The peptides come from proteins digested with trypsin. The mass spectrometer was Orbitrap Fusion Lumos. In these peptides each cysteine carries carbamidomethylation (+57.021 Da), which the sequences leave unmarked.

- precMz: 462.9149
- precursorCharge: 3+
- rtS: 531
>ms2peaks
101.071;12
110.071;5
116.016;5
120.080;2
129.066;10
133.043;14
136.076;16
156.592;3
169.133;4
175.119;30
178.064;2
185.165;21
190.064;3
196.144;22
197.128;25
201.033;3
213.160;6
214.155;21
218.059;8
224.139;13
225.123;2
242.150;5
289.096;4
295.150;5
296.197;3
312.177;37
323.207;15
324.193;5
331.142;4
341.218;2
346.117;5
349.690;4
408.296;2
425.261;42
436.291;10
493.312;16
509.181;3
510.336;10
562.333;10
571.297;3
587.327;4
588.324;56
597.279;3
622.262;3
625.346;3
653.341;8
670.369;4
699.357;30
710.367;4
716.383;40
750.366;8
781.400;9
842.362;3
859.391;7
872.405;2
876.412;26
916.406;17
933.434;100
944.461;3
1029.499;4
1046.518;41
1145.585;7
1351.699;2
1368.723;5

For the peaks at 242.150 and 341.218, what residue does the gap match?
The spacing of 99.068 matches valine (V), whose residue mass is 99.068.

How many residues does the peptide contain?
Residues: 11.

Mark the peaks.
ion	m/z
y1	175.119
y2	312.177
y2²⁺	156.592
y3	425.261
y4	588.324
y5	716.383
y6	876.412
y7	933.434
y8	1046.518
y9	1145.585
b2	242.150
b3	341.218
y2-NH3	295.150
y4-NH3	571.297
y5-NH3	699.357
y6-NH3	859.391
y7-NH3	916.406
y8-NH3	1029.499
b2-H2O	224.139
b2-NH3	225.123
b3-H2O	323.207
b3-NH3	324.193
b4-H2O	436.291
b5-H2O	493.312
b6-H2O	653.341
b7-H2O	781.400
b8-H2O	944.461
a1	101.071
a2	214.155
internal IV-CO	185.165
internal GC-CO	190.064
internal IV	213.160
internal GC	218.059
internal CQ	289.096
internal LGC	331.142
internal GCQ	346.117
internal GCQY	509.181
immonium H	110.071
immonium C(cam)	133.043
immonium Y	136.076

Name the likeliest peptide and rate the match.
1. QIVLGCQYLHR [99%]

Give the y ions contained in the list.
y1, y2, y3, y4, y5, y6, y7, y8 and y9.

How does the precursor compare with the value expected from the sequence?
m/z (calc) = 462.9152; error = -0.7 ppm.

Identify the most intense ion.
m/z 933.434 represents y7, namely the last 7 residues (GCQYLHR), charge 1+.